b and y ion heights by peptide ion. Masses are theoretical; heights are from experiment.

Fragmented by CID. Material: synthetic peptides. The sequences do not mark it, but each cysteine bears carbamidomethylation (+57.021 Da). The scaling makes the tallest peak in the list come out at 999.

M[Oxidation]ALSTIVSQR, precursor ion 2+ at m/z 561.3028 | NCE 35
#1 175.119:16 y_1+
#2 219.080:251 b_2+
#3 303.178:64 y_2+
#4 332.164:471 b_3+
#5 352.208:1 y_6++
#6 390.210:470 y_3+
#7 419.196:105 b_4+
#8 452.267:19 y_8++
#9 489.278:470 y_4+
#10 520.244:86 b_5+
#11 602.362:213 y_5+
#12 633.328:121 b_6+
#13 703.410:304 y_6+
#14 732.396:130 b_7+
#15 790.442:999 y_7+
#16 819.428:23 b_8+
#17 903.526:308 y_8+
#18 947.487:17 b_9+
#19 974.563:22 y_9+

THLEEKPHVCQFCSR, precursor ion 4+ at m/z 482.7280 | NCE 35
#1 175.119:47 y_1+
#2 176.603:5 b_3++
#3 211.594:47 y_3++
#4 239.114:247 b_2+
#5 241.124:19 b_4++
#6 262.151:206 y_2+
#7 279.148:16 b_7+++
#8 285.129:73 y_4++
#9 324.835:20 b_8+++
#10 349.158:36 y_5++
#11 352.198:200 b_3+
#12 357.858:34 b_9+++
#13 365.160:15 y_8+++
#14 369.693:52 b_6++
#15 411.201:271 b_10+++
#16 418.219:119 b_7++
#17 422.182:999 y_3+
#18 429.173:150 y_6++
#19 440.210:69 y_10+++
#20 453.887:427 b_11+++
#21 478.707:5 y_7++
#22 481.241:1 b_4+
#23 483.224:3 y_11+++
#24 486.749:64 b_8++
#25 502.910:120 b_12+++
#26 526.238:22 y_12+++
#27 536.283:111 b_9++
#28 547.237:84 y_8++
#29 556.254:20 b_13+++
#30 563.933:376 y_13+++
#31 569.250:444 y_4+
#32 585.264:43 b_14+++
#33 595.763:268 y_9++
#34 609.619:84 y_14+++
#35 610.283:161 b_5+
#36 616.298:235 b_10++
#37 659.811:42 y_10++
#38 680.327:917 b_11++
#39 697.309:166 y_5+
#40 724.332:35 y_11++
#41 738.378:25 b_6+
#42 753.862:168 b_12++
#43 835.431:4 b_7+
#44 857.339:24 y_6+
#45 877.393:4 b_14++
#46 956.408:5 y_7+
#47 1190.519:1 y_9+

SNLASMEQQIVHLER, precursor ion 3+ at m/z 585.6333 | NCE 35
#1 175.119:2 y_1+
#2 202.082:118 b_2+
#3 209.126:2 y_3++
#4 277.656:7 y_4++
#5 304.162:3 y_2+
#6 315.166:106 b_3+
#7 327.190:7 y_5++
#8 383.732:15 y_6++
#9 386.203:60 b_4+
#10 417.246:7 y_3+
#11 447.761:8 y_7++
#12 473.235:18 b_5+
#13 511.791:38 y_8++
#14 554.305:20 y_4+
#15 576.312:109 y_9++
#16 604.276:8 b_6+
#17 641.832:181 y_10++
#18 653.373:8 y_5+
#19 669.827:3 b_12++
#20 685.348:883 y_11++
#21 720.867:999 y_12++
#22 726.369:5 b_13++
#23 733.319:5 b_7+
#24 766.457:11 y_6+
#25 777.409:600 y_13++
#26 790.891:3 b_14++
#27 834.430:11 y_14++
#28 861.377:4 b_8+
#29 894.516:2 y_7+
#30 989.436:4 b_9+
#31 1022.574:3 y_8+
#32 1102.520:1 b_10+
#33 1151.617:1 y_9+
#34 1201.588:1 b_11+

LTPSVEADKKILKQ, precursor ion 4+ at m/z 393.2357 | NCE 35
#1 147.076:2 y_1+
#2 194.631:1 y_3++
#3 210.483:1 y_5+++
#4 215.139:89 b_2+
#5 251.173:4 y_4++
#6 253.181:46 y_6+++
#7 275.171:1 y_2+
#8 291.524:1 y_7+++
#9 312.192:1 b_3+
#10 315.203:12 y_8+++
#11 315.221:12 y_5++
#12 358.217:2 y_9+++
#13 379.268:40 y_6++
#14 388.255:1 y_3+
#15 394.896:1 b_11+++
#16 399.224:1 b_4+
#17 420.250:2 y_11+++
#18 436.782:1 y_7++
#19 452.601:999 y_12+++
#20 471.251:1 b_9++
#21 472.300:14 y_8++
#22 475.289:3 b_13+++
#23 486.284:44 y_13+++
#24 498.292:2 b_5+
#25 501.340:2 y_4+
#26 535.298:2 b_10++
#27 536.822:7 y_9++
#28 586.356:5 y_10++
#29 591.840:1 b_11++
#30 627.335:1 b_6+
#31 629.872:10 y_11++
#32 678.398:1 y_12++
#33 698.372:1 b_7+
#34 712.430:1 b_13++
#35 757.529:1 y_6+
#36 813.399:4 b_8+
#37 941.494:1 b_9+
#38 943.594:1 y_8+
#39 1072.636:1 y_9+

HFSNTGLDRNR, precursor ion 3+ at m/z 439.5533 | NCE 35
#1 143.071:1 b_2++
#2 175.119:10 y_1+
#3 223.135:77 y_3++
#4 280.649:7 y_4++
#5 285.135:153 b_2+
#6 289.162:12 y_2+
#7 294.132:2 b_5++
#8 322.643:1 b_6++
#9 337.191:2 y_5++
#10 365.701:5 y_6++
#11 372.167:3 b_3+
#12 379.185:1 b_7++
#13 416.225:14 y_7++
#14 436.698:1 b_8++
#15 445.263:23 y_3+
#16 473.247:20 y_8++
#17 486.210:8 b_4+
#18 514.749:6 b_9++
#19 516.763:675 y_9++
#20 560.290:4 y_4+
#21 571.771:31 b_10++
#22 587.257:2 b_5+
#23 590.297:999 y_10++
#24 644.279:14 b_6+
#25 673.374:1 y_5+
#26 730.395:1 y_6+
#27 757.363:3 b_7+
#28 831.443:1 y_7+
#29 872.390:23 b_8+
#30 1028.491:1 b_9+

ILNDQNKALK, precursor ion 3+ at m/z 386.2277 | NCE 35
#1 147.113:9 y_1+
#2 166.121:1 y_3++
#3 227.175:80 b_2+
#4 230.168:2 y_4++
#5 260.197:4 y_2+
#6 287.190:2 y_5++
#7 331.234:8 y_3+
#8 341.218:5 b_3+
#9 351.219:25 y_6++
#10 408.732:18 y_7++
#11 413.725:2 b_7++
#12 449.243:6 b_8++
#13 456.245:17 b_4+
#14 459.329:3 y_4+
#15 465.754:999 y_8++
#16 505.785:9 b_9++
#17 573.372:3 y_5+
#18 584.304:2 b_5+
#19 698.347:1 b_6+
#20 701.430:3 y_6+
#21 816.457:1 y_7+
#22 826.442:1 b_7+
#23 897.479:4 b_8+
#24 930.500:1 y_8+

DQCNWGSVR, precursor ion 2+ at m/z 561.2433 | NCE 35
#1 175.119:95 y_1+
#2 244.093:333 b_2+
#3 274.187:163 y_2+
#4 361.219:199 y_3+
#5 404.123:150 b_3+
#6 418.241:734 y_4+
#7 439.701:144 y_7++
#8 503.730:153 y_8++
#9 518.166:217 b_4+
#10 604.320:380 y_5+
#11 704.246:355 b_5+
#12 718.363:354 y_6+
#13 761.267:94 b_6+
#14 848.299:46 b_7+
#15 878.394:999 y_7+
#16 947.368:117 b_8+

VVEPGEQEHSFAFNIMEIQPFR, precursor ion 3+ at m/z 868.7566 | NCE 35
#1 274.153:3 y_4++
#2 322.187:9 y_2+
#3 328.187:33 b_3+
#4 395.216:8 y_6++
#5 419.240:270 y_3+
#6 425.239:6 b_4+
#7 460.737:17 y_7++
#8 482.261:6 b_5+
#9 503.235:5 b_9++
#10 517.279:8 y_8++
#11 546.751:8 b_10++
#12 547.299:241 y_4+
#13 574.300:14 y_9++
#14 611.304:14 b_6+
#15 620.286:19 b_11++
#16 647.834:29 y_10++
#17 655.804:25 b_12++
#18 660.383:185 y_5+
#19 683.353:23 y_11++
#20 729.338:65 b_13++
#21 739.362:220 b_7+
#22 786.360:188 b_14++
#23 789.425:248 y_6+
#24 800.403:18 y_13++
#25 842.902:651 b_15++
#26 908.422:173 b_16++
#27 920.466:558 y_7+
#28 933.454:11 y_15++
#29 972.943:238 b_17++
#30 997.483:26 y_16++
#31 1005.464:13 b_9+
#32 1029.485:349 b_18++
#33 1033.550:92 y_8+
#34 1062.004:17 y_17++
#35 1090.515:27 y_18++
#36 1092.496:13 b_10+
#37 1093.515:510 b_19++
#38 1139.042:999 y_19++
#39 1142.041:25 b_20++
#40 1147.593:68 y_9+
#41 1203.563:268 y_20++
#42 1215.575:76 b_21++
#43 1239.564:15 b_11+
#44 1294.661:43 y_10+
#45 1310.601:36 b_12+
#46 1365.698:16 y_11+
#47 1457.670:24 b_13+
#48 1512.767:1 y_12+
#49 1571.713:9 b_14+
#50 1599.799:2 y_13+
#51 1684.797:14 b_15+

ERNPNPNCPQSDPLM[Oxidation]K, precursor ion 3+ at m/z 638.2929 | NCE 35
#1 204.120:1 y_3++
#2 249.127:2 b_4++
#3 252.646:6 y_4++
#4 286.151:20 b_2+
#5 294.148:26 y_2+
#6 306.148:11 b_5++
#7 310.160:1 y_5++
#8 353.676:9 y_6++
#9 354.675:22 b_6++
#10 400.194:49 b_3+
#11 407.232:6 y_3+
#12 411.696:80 b_7++
#13 417.705:6 y_7++
#14 466.231:607 y_8++
#15 491.712:807 b_8++
#16 497.247:11 b_4+
#17 504.285:358 y_4+
#18 540.238:24 b_9++
#19 546.247:323 y_9++
#20 603.268:24 y_10++
#21 604.267:136 b_10++
#22 611.290:508 b_5+
#23 619.312:165 y_5+
#24 647.783:33 b_11++
#25 651.794:569 y_11++
#26 705.297:215 b_12++
#27 706.344:257 y_6+
#28 708.342:24 b_6+
#29 753.823:7 b_13++
#30 757.342:100 y_13++
#31 810.365:40 b_14++
#32 814.364:84 y_14++
#33 822.385:147 b_7+
#34 834.403:46 y_7+
#35 883.883:154 b_15++
#36 892.414:14 y_15++
#37 931.455:999 y_8+
#38 982.416:303 b_8+
#39 1091.486:110 y_9+
#40 1205.529:10 y_10+
#41 1302.582:5 y_11+
#42 1409.586:1 b_12+
#43 1513.677:1 y_13+